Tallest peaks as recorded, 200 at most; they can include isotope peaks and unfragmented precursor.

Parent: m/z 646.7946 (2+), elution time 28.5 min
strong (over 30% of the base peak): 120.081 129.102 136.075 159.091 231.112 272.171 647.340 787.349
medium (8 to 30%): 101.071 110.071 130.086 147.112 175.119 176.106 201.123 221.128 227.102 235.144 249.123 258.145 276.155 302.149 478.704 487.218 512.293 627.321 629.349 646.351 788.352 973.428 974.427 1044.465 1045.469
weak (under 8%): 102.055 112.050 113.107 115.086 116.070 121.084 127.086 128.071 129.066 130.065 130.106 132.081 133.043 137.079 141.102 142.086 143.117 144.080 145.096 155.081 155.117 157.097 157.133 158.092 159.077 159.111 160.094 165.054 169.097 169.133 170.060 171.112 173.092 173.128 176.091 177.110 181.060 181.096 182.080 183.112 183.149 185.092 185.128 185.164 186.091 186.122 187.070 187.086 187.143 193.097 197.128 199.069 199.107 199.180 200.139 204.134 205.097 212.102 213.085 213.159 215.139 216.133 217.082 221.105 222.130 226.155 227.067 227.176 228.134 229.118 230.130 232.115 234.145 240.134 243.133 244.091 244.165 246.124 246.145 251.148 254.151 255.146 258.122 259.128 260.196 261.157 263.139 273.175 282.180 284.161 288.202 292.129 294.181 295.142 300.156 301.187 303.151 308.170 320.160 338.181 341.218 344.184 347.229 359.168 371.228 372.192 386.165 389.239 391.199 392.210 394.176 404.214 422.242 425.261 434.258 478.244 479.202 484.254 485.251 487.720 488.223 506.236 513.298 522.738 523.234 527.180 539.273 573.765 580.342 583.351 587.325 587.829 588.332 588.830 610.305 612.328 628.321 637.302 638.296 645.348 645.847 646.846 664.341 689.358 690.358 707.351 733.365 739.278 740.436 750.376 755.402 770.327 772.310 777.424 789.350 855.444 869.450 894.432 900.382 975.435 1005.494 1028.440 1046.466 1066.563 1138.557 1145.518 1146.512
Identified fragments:
* 175.119 = y1+
* 288.202 = y2+
* 425.261 = y3+
* 512.293 = y4+
* 627.321 = y5+
* 787.349 = y6+
* 394.176 = y6++
* 973.428 = y7+
* 487.218 = y7++
* 1044.465 = y8+
* 522.738 = y8++
* 1145.518 = y9+
* 249.123 = b2+
* 320.160 = b3+
* 506.236 = b4+
* 158.092 = y1-NH3+
* 770.327 = y6-NH3+
* 478.704 = y7-NH3++
* 231.112 = b2-H2O+
* 302.149 = b3-H2O+
* 221.128 = a2+
* 478.244 = a4+
* 145.096 = internal-TA-CO
* 155.081 = internal-TA-H2O
* 173.092 = internal-TA
* 230.130 = internal-AW-CO
* 251.148 = internal-HL
* 258.122 = internal-AW
* 338.181 = internal-SHL
* 359.168 = internal-TAW
* 110.071 = Imm-H
* 120.081 = Imm-F
* 133.043 = Imm-C(cam)
* 159.091 = Imm-W
* 121.084 = Imm-F isotope
* 160.094 = Imm-W isotope
* 222.130 = a2+ isotope
* 232.115 = b2-H2O+ isotope
* 259.128 = internal-AW isotope
* 303.151 = b3-H2O+ isotope
* 479.202 = y7-NH3++ isotope
* 487.720 = y7++ isotope
* 488.223 = y7++ 2nd isotope
* 513.298 = y4+ isotope
* 628.321 = y5+ isotope
* 788.352 = y6+ isotope
* 789.350 = y6+ 2nd isotope
* 974.427 = y7+ isotope
* 975.435 = y7+ 2nd isotope
* 1045.469 = y8+ isotope
* 1046.466 = y8+ 2nd isotope
* 1146.512 = y9+ isotope
Top hit: FTAWC[+57.0215]N[+0.9840]SHLR
Certainty: high, 99%
PTMs: carbamidomethylation on C5 and deamidation on N6
Formula: C57H81N17O16S
Calculated monoisotopic mass: 1291.5768 Da
Precursor error: -1.7 ppm
Bonds covered: 9 of 9
Neutral mass: 1291.575 Da

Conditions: Source organism: Homo sapiens. Conditions of this sample: run type: fraction series; strain: MHCC97H; material: cells; health: hepatocellular carcinoma; method: Q Exactive, data-dependent LC-MS/MS. Fragmentation was carried out by HCD.